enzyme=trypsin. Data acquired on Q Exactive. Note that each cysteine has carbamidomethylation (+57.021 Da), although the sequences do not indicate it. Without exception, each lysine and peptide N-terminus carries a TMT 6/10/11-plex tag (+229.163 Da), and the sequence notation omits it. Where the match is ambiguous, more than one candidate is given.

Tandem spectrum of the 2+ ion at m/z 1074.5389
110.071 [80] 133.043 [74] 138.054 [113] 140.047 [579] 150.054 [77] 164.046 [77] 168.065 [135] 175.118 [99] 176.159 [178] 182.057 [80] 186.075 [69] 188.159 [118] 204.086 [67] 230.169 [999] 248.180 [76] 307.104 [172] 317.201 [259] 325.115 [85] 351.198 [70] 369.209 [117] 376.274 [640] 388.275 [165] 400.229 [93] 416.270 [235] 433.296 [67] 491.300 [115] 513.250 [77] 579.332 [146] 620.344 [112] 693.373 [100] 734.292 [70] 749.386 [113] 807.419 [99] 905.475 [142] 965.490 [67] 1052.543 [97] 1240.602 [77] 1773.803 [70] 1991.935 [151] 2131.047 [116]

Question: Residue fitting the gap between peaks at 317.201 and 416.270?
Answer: The interval measures 99.069 and matches valine (V), residue mass 99.068.

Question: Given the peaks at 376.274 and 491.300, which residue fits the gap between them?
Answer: Delta = 115.026; match: aspartate (D) (residue mass 115.027).

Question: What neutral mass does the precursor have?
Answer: With 1.00728 as the proton mass, (m/z − 1.00728) × 2 = 2147.063 Da.

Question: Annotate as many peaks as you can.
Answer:
ion	m/z
y1	376.274
y2	491.300
y3	620.344
y4	749.386
y6	905.475
y7	1052.543
y9	1240.602
b1	317.201
b2	416.270
b3	579.332
b4	693.373
b5	807.419
b7	965.490
a2	388.275
cleaved tag	230.169

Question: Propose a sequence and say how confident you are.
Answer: {"SVYNNTGMFGVEEDK": "99%"}

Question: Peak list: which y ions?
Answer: y1, y2, y3, y4, y6, y7 and y9.

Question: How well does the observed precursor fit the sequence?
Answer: We calculate m/z 1074.5378, so the error is +1.0 ppm.

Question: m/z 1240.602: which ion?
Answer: m/z 1240.602 is labelled y9, which refers to the last 9 residues (GMFGVEEDK), charge 1+.